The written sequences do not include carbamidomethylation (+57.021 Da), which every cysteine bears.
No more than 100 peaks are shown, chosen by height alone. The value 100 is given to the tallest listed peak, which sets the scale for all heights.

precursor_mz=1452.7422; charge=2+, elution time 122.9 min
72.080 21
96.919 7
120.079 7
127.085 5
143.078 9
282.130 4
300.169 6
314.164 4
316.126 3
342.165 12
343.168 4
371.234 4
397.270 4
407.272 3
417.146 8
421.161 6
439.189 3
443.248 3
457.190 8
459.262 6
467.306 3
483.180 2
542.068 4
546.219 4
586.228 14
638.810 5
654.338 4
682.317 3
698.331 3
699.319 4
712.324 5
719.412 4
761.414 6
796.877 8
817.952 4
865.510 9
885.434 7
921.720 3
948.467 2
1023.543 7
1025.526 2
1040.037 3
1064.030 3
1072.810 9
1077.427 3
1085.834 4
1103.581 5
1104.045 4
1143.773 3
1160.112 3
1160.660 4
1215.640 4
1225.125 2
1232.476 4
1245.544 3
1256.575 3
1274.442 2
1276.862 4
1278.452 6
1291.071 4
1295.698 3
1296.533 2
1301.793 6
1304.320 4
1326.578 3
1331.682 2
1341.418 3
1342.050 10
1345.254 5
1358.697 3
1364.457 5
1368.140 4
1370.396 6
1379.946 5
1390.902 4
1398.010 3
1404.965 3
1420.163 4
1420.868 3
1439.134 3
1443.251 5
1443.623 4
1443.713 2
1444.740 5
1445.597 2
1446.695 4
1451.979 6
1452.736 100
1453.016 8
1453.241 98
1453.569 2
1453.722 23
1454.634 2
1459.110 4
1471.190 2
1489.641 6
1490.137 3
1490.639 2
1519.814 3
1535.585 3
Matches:
1. [Formyl]-VDVDELKPVAAEWEVEAMPTFLFLK | outside chance
Observed mass: 2903.470 Da
Ion assignments:
- y3, 407.272
- y7, 865.510
- y11, 1295.698
- y19(2+), 1103.581
- y20(2+), 1160.112
- y23(2+), 1331.682
- b3, 342.165
- b4, 457.190
- b5, 586.228
- b6, 699.319
- b9, 1023.543
- y21-H2O(2+), 1215.640
- b4-H2O, 439.189
- b12-H2O(2+), 638.810
- b14-NH3(2+), 796.877
- a3, 314.164
- precursor-H2O(2+), 1443.713
- precursor(2+), 1452.736
- int PTFLFL, 719.412
- V immonium, 72.080
- F immonium, 120.079
- b3 isotope, 343.168
- precursor(2+) isotope, 1453.241

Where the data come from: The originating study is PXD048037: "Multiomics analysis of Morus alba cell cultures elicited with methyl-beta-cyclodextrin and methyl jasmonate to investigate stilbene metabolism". The sample under study is from Morus alba. Sample conditions: material: suspension culture cells; extract: total protein, phenol extraction, tryptic digest; time: 24 h. Digestion of the proteins employed trypsin. Mass spectrometer 6550 iFunnel Q-TOF LC/MS, fragmentation CID.